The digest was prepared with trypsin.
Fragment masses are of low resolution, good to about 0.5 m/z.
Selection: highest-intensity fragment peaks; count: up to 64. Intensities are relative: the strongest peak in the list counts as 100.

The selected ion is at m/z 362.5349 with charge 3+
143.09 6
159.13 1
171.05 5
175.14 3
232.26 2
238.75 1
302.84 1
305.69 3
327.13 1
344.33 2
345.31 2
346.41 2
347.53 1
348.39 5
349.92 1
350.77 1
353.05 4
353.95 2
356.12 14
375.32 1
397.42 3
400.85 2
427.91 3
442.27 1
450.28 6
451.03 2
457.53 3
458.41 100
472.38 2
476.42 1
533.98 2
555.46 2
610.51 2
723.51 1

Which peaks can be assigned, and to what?
y1 175.14
y7++ 400.85
y8++ 458.41
b2 171.05
b6++ 305.69
b8++ 427.91
a2 143.09

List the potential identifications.
GIDRPAIMGR (0.99)

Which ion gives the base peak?
m/z 458.41, ion y8++, the last 8 residues (DRPAIMGR), charge 2+.